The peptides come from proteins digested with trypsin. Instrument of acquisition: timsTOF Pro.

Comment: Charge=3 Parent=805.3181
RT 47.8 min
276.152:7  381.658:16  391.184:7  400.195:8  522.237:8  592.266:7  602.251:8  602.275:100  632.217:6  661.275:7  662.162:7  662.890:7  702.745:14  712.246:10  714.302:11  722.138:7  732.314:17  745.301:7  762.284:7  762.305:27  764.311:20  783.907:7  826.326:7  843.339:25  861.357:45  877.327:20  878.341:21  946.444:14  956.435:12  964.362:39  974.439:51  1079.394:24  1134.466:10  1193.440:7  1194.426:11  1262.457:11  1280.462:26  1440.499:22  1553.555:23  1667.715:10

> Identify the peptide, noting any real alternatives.
WGVGTC[Carbamidomethyl]AELC[Carbamidomethyl]SNDSDC[Carbamidomethyl]PNDEK (0.98)

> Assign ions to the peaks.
{"y2": 276.152, "y3": 391.184, "y5": 602.275, "y6": 762.305, "y6++": 381.658, "y7": 877.327, "y8": 964.362, "y9": 1079.394, "y10": 1193.440, "y11": 1280.462, "y12": 1440.499, "y13": 1553.555, "b4": 400.195, "b6": 661.275, "b7": 732.314, "b8": 861.357, "b9": 974.439, "b10": 1134.466, "y11-H2O": 1262.457, "y11-NH3++": 632.217, "y12-NH3++": 712.246, "b7-H2O": 714.302, "b8-H2O": 843.339, "b9-H2O": 956.435, "a9": 946.444}

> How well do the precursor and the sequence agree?
Referenced to the computed m/z of 805.3158, the error is +2.8 ppm.

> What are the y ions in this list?
y2, y3, y5, y6, y7, y8, y9, y10, y11, y12 and y13.